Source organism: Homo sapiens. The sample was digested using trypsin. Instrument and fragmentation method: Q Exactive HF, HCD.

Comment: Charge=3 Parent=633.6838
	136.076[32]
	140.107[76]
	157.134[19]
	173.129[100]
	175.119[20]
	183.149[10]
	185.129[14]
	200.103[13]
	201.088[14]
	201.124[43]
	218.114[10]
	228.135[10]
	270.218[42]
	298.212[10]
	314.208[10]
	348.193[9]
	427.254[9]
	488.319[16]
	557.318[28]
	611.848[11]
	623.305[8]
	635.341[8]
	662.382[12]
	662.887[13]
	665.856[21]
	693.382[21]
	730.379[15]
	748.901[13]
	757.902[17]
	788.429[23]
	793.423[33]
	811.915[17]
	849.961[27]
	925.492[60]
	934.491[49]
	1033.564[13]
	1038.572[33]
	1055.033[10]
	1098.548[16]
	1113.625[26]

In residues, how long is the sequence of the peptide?
Length: 16 residues.

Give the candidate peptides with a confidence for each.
{"SILAEYK(+56.03)IHNADVTLR": 0.90}

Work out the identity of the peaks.
136.076 is immonium Y; 157.134 is LA-CO internal; 173.129 is a2; 175.119 is y1; 185.129 is LA internal; 201.088 is AE internal; 201.124 is b2; 270.218 is K(+56.03)I-CO internal; 298.212 is K(+56.03)I internal; 314.208 is b3; 348.193 is YK(+56.03) internal; 427.254 is ILAE internal; 488.319 is y4; 611.848 is y10++; 693.382 is y11++; 748.901 is y12-H2O++; 757.902 is y12++; 788.429 is y7; 793.423 is y13++; 849.961 is y14++; 925.492 is y8; 1038.572 is y9